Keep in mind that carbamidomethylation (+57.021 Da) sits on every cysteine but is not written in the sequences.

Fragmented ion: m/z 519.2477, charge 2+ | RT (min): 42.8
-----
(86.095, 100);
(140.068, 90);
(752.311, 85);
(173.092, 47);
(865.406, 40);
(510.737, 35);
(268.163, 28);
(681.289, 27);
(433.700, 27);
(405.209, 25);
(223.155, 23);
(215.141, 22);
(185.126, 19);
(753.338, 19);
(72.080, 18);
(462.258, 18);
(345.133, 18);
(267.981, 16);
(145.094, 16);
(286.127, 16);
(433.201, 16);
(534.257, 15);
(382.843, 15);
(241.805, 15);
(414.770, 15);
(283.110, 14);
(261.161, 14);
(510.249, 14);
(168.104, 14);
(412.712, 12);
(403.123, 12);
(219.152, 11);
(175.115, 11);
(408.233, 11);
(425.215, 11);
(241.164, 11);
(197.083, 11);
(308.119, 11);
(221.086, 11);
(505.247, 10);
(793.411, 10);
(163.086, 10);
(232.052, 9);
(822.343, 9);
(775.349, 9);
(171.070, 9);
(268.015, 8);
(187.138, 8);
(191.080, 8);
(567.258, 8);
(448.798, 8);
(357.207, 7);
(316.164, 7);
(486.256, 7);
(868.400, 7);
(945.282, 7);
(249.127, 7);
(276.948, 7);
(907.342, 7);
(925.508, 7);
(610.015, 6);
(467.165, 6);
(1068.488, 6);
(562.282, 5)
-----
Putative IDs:
1. ATIADDFER	0.85
PTMs: none | Molecular formula: C44H68N12O17 | Theoretical neutral mass: 1036.4825 Da | Error: -1.6 ppm | Source protein: Magnesium transport protein CorA (corA, I3R5G2) | Position in protein: 34-42 | Measured neutral mass: 1036.481 Da | Stretches of unproven order: A1-T2, D5-E8
Peak labels: 86.10 = immonium L/I; 145.09 = a2; 173.09 = b2; 175.12 = y1; 268.16 = b3-H2O; 357.21 = b4; 433.20 = y7^2; 510.25 = parent-H2O^2; 510.74 = parent-NH3^2; 681.29 = y5; 752.31 = y6; 865.41 = y7

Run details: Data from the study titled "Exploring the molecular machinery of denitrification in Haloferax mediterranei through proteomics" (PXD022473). The biological source of the sample is Haloferax mediterranei ATCC 33500. The sample: strain: R-4 (ATCC 33500); material: membrane fraction (detergent micelles); genotype: wild type; treatment: anaerobic with 50 mM nitrate (denitrifying); time: 6 days anaerobic incubation; medium: 20% salt water with 0.5% yeast extract; extract: Triton X-100 solubilised membrane proteins; method: reversed-phase peptide LC, positive ESI QTOF, Auto MS/MS. Digestion was done with trypsin. Tandem mass spectra were obtained by CID.